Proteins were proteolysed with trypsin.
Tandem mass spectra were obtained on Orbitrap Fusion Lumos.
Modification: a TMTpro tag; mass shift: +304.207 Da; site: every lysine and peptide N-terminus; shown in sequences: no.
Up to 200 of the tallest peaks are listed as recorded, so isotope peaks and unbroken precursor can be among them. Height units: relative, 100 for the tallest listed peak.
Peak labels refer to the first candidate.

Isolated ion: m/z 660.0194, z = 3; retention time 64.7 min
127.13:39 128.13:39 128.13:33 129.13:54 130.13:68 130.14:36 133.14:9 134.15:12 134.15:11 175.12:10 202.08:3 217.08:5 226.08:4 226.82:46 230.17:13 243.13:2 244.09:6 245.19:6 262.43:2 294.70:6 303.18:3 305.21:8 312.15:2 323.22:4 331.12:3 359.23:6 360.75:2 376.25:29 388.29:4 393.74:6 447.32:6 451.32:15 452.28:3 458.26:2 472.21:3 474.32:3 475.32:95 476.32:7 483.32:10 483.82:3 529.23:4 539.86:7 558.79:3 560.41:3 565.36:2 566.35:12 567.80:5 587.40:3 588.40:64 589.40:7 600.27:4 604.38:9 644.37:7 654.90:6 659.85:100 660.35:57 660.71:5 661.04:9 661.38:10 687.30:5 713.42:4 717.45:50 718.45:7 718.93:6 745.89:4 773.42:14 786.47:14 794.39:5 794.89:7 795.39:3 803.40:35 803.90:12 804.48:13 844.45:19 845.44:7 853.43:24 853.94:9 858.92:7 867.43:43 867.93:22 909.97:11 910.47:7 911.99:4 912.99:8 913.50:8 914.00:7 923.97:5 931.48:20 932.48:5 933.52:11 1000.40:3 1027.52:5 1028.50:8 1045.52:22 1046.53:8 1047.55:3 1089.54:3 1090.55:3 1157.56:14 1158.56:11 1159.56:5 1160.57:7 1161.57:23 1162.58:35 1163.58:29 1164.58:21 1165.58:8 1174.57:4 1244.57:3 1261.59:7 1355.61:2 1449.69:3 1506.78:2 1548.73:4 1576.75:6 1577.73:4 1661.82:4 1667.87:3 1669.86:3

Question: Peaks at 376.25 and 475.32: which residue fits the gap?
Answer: Subtraction gives 99.07, which matches the residue mass of valine (V) (99.07).

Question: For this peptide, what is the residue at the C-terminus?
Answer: Leucine or isoleucine (L/I).

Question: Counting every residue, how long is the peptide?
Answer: Number of residues: 15.

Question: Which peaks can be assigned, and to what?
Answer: 245.19 [y2+], 644.37 [y5+], 773.42 [y6+], 844.45 [y7+], 931.48 [y8+], 1045.52 [y9+], 1174.57 [y10+], 1261.59 [y11+], 376.25 [b1+], 475.32 [b2+], 588.40 [b3+], 717.45 [b4+], 804.48 [b5+], 933.52 [b6+], 745.89 [b11++], 803.40 [b12++], 867.43 [b13++], 923.97 [b14++], 1027.52 [y9-H2O+], 1028.50 [y9-NH3+], 1244.57 [y11-NH3+], 786.47 [b5-H2O+], 794.39 [b12-H2O++], 794.89 [b12-NH3++], 858.92 [b13-NH3++], 447.32 [a2+], 560.41 [a3+], 202.08 [NS internal], 217.08 [ES internal], 226.08 [EN-H2O internal], 243.13 [IE internal], 244.09 [EN internal], 331.12 [SEN internal], 472.21 [AERD internal], 529.23 [ERDQ internal], 305.21 [intact tag], 127.13 [reporter ion], 128.13 [reporter ion], 128.13 [reporter ion], 129.13 [reporter ion], 130.13 [reporter ion], 130.14 [reporter ion], 133.14 [reporter ion], 134.15 [reporter ion], 134.15 [reporter ion], 476.32 [b2+ isotope], 589.40 [b3+ isotope], 718.45 [b4+ isotope], 803.90 [b12++ isotope], 867.93 [b13++ isotope], 932.48 [y8+ isotope], 1046.53 [y9+ isotope]

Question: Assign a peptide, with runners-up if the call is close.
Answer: AVIESENSAERDQLL
P(correct): 99%

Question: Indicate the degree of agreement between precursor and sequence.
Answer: The computed m/z is 660.0186; the error is therefore +1.2 ppm.

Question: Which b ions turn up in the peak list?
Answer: b1, b2, b3, b4, b5, b6, b11, b12, b13 and b14.